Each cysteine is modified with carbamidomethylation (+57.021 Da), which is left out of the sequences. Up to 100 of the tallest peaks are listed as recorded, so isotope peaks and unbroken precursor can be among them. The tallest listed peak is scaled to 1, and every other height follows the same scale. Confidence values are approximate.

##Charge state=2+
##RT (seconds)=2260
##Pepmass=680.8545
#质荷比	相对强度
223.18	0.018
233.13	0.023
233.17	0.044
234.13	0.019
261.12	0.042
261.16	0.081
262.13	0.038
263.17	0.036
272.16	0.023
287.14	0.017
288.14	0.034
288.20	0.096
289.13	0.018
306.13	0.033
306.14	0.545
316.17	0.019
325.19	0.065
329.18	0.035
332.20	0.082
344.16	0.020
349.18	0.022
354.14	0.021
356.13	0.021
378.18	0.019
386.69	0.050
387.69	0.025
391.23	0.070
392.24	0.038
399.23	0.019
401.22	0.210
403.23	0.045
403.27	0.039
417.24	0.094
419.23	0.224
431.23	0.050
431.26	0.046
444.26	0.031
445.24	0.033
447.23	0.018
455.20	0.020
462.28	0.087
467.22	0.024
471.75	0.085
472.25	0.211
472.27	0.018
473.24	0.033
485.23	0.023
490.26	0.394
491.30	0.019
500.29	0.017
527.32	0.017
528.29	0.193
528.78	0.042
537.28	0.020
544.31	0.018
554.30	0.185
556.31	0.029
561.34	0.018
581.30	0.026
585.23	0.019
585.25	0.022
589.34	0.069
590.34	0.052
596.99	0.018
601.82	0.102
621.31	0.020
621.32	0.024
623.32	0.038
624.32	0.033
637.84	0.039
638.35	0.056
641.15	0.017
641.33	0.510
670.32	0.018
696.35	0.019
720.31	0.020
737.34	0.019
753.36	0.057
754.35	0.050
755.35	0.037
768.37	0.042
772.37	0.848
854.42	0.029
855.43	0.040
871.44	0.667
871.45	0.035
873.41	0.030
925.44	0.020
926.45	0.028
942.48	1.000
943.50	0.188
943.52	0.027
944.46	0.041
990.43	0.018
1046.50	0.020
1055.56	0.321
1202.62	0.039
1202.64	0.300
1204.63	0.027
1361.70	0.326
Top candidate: SAFLAVMSHELR
Chance of being right: 0.99
Chemical formula: C60H97N17O17S
Intensity explained: 74%
Cleavages seen: 9 of 11
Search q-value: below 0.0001
Species: Caulobacter vibrioides
Measured neutral mass: 1359.694 Da
Assigned peaks: 261.16 [internal-FL] | 288.14 [b3-H2O] | 288.20 [y2] | 306.14 [b3] | 332.20 [internal-AFL] | 354.14 [internal-SHE] | 378.18 [y6-NH3^2] | 386.69 [y6^2] | 391.23 [a4] | 392.24 [a4 isotope] | 399.23 [y3-H2O] | 401.22 [b4-H2O] | 403.23 [internal-AFLA] | 417.24 [y3] | 419.23 [b4] | 431.26 [internal-FLAV] | 467.22 [internal-SHEL] | 471.75 [y8^2] | 472.25 [b5-H2O] | 490.26 [b5] | 528.29 [y9^2] | 528.78 [y9^2 isotope] | 537.28 [y4-NH3] | 554.30 [y4] | 589.34 [b6] | 601.82 [y10^2] | 623.32 [y5-H2O] | 641.33 [y5] | 772.37 [y6] | 854.42 [y7-NH3] | 871.44 [y7] | 925.44 [y8-NH3] | 926.45 [b9-H2O] | 942.48 [y8] | 944.46 [b9] | 1055.56 [y9] | 1202.64 [y10]

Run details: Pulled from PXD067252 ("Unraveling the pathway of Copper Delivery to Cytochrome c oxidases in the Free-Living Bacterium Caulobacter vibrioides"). The origin of the sample is Caulobacter vibrioides NA1000. Sample details: strain: NA1000; material: whole cells. Digestion enzyme: trypsin. Acquired on timsTOF Pro.